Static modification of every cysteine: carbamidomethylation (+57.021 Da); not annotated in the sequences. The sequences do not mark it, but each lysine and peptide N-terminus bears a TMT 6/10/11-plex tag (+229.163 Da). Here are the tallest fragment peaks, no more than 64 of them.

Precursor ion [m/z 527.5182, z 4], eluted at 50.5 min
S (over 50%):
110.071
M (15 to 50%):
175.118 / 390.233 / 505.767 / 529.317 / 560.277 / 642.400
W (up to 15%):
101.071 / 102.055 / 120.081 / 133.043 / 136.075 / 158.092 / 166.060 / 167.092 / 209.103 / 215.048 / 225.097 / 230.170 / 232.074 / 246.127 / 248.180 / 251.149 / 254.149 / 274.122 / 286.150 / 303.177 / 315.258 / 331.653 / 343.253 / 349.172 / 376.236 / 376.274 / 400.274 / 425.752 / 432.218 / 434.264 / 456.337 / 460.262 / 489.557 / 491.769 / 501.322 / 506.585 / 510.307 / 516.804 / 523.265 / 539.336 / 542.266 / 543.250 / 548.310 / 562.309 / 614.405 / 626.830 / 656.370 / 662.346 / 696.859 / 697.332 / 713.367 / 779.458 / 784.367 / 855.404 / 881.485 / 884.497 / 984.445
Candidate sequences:
#1 IGELHACIEASHQEQR | 99%
Modifications: only the fixed ones; Molecular formula: C85[13C]4H144N27[15N]O29S; Error: -2.0 ppm; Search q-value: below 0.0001; Source protein: Nuclear mitotic apparatus protein 1 (Numa1, E9Q7G0); Organism: Mus musculus
Marked peaks: 110.071 = imm H, 529.317 = b3, 642.400 = b4, 560.277 = y4, 390.233 = b5++, 505.767 = b7++, 175.118 = y1, 303.177 = y2, 230.170 = intact tag, 232.074 = internal AC, 246.127 = internal CI-CO, 425.752 = b6++, 432.218 = y3, 501.322 = a3, 626.830 = b9++, 349.172 = y5++, 984.445 = y8, 697.332 = y5, 343.253 = b1, 855.404 = y7, 784.367 = y6, 614.405 = a4, 400.274 = b2, 696.859 = b11-H2O++, 286.150 = y2-NH3, 543.250 = y4-NH3, 209.103 = internal HA, 158.092 = y1-NH3, 251.149 = internal LH, 133.043 = imm C(cam), 779.458 = b5, 102.055 = imm E, 315.258 = a1, 542.266 = y4-H2O, 562.309 = b8++, 101.071 = imm Q, 662.346 = b10++, 274.122 = internal CI, 523.265 = parent-NH3++++, 225.097 = internal SH

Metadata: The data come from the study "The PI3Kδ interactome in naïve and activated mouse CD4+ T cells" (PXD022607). Taxonomy: Mus musculus. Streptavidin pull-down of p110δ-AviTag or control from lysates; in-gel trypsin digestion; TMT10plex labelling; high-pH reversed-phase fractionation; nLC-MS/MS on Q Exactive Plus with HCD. Recorded for this sample: material: CD4+ T cell blasts; extract: streptavidin affinity purification; mixed: p110δ-AviTag vs control pull-down, unstimulated vs TCR-stimulated. Protein cleavage by trypsin. Fragmentation was carried out by HCD, with Q Exactive Plus as the instrument.